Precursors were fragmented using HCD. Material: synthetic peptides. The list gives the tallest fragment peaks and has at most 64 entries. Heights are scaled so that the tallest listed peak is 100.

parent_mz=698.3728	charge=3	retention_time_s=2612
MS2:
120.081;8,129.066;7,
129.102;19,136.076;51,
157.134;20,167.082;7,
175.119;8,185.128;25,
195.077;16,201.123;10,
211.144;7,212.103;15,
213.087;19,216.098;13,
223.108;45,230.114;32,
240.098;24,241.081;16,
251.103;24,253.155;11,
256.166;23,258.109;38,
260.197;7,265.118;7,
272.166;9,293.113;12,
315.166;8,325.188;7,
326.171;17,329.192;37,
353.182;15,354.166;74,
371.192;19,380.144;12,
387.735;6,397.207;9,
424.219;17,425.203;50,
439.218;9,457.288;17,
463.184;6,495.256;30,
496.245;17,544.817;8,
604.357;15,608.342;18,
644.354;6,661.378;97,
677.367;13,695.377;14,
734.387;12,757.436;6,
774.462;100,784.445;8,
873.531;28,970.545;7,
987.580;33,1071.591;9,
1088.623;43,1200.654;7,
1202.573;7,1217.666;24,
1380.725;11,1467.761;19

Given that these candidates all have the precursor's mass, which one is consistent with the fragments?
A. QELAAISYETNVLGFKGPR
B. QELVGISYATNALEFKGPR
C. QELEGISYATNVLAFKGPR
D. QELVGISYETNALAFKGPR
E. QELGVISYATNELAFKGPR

It's A: QELAAISYETNVLGFKGPR. Count the b and y ions that match: 17 for A, 6 for B, 6 for C, 6 for D and 6 for E.

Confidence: 0.99
Peak identities: 175.119: y1+; 329.192: y3+; 457.288: y4+; 604.357: y5+; 661.378: y6+; 774.462: y7+; 387.735: y7++; 873.531: y8+; 987.580: y9+; 1088.623: y10+; 544.817: y10++; 1217.666: y11+; 1380.725: y12+; 1467.761: y13+; 734.387: y13++; 258.109: b2+; 371.192: b3+; 644.354: y6-NH3+; 757.436: y7-NH3+; 970.545: y9-NH3+; 1071.591: y10-NH3+; 240.098: b2-H2O+; 241.081: b2-NH3+; 353.182: b3-H2O+; 354.166: b3-NH3+; 424.219: b4-H2O+; 425.203: b4-NH3+; 495.256: b5-H2O+; 496.245: b5-NH3+; 608.342: b6-H2O+; 695.377: b7-H2O+; 1202.573: b11-H2O+; 230.114: a2+; 157.134: int. LA-CO; 185.128: int. LA; 201.123: int. IS; 216.098: int. TN; 223.108: int. SY-CO; 251.103: int. SY; 256.166: int. LAA; 265.118: int. YE-CO; 293.113: int. YE; 315.166: int. TNV; 380.144: int. SYE; 120.081: imm F; 136.076: imm Y